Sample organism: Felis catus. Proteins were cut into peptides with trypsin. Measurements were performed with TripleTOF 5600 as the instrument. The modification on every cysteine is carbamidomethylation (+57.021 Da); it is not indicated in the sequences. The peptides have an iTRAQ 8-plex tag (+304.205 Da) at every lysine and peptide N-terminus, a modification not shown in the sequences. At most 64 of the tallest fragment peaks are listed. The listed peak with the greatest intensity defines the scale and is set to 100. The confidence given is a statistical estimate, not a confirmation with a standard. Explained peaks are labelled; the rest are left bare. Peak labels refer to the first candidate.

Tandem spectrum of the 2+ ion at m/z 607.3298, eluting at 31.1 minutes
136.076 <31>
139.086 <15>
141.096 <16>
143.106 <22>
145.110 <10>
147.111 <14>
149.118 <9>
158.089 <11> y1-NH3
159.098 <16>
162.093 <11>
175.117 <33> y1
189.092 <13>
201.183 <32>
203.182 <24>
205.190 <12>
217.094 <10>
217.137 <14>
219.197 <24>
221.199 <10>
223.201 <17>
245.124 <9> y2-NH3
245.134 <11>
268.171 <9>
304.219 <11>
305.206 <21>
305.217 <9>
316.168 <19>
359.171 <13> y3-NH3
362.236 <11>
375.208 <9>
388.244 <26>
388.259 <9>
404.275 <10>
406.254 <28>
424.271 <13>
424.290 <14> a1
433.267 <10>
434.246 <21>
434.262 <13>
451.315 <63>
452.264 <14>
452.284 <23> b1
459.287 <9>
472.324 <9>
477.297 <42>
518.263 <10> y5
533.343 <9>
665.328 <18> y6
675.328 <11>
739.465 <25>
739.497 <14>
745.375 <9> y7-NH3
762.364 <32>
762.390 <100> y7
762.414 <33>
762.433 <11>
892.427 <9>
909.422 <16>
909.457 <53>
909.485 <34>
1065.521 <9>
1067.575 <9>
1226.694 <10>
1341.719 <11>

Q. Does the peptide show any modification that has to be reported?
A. No reportable modification.

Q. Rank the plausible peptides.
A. FPFAANSR, near certain